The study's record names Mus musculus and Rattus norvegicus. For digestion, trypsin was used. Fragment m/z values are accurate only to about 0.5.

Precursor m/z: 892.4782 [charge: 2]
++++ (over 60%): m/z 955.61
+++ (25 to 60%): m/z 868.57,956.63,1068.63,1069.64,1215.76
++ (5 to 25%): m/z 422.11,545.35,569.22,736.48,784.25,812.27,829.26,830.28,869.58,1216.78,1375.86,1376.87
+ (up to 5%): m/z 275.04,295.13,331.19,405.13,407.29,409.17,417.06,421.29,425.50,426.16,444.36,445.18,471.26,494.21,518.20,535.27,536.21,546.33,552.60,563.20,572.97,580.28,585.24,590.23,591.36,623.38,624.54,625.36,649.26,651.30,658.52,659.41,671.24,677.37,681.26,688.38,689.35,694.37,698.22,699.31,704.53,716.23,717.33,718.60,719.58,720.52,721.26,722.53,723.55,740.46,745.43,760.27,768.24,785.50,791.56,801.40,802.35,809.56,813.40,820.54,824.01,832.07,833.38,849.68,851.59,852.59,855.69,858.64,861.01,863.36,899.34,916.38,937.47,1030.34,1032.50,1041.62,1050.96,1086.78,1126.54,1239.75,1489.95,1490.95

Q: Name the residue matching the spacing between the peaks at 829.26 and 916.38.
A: Delta = 87.12; match: serine (S) (residue mass 87.03).

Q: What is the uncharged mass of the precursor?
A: Neutral mass = 2 × (m/z − 1.00728) = 1782.942 Da.

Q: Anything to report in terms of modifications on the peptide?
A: Yes. To be listed: carbamidomethylation on C4.

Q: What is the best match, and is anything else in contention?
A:
1) YMNC[Carbamidomethyl]FLSPLLTLLAK	99%

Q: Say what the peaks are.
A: 331.19 y3, 444.36 y4, 545.35 y5, 658.52 y6, 868.57 y8, 955.61 y9, 1068.63 y10, 1215.76 y11, 1375.86 y12, 1489.95 y13, 745.43 y13^2, 295.13 b2, 409.17 b3, 569.22 b4, 716.23 b5, 829.26 b6, 916.38 b7, 1126.54 b9, 851.59 y8-17, 698.22 b5-18, 699.31 b5-17, 812.27 b6-17, 899.34 b7-17, 546.33 y5 M+1, 659.41 y6 M+1, 813.40 b6-17 M+1, 830.28 b6 M+1, 869.58 y8 M+1, 956.63 y9 M+1, 1069.64 y10 M+1, 1216.78 y11 M+1, 1376.87 y12 M+1

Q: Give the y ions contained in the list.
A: y3, y4, y5, y6, y8, y9, y10, y11, y12 and y13.

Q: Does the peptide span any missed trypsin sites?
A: No missed cleavages.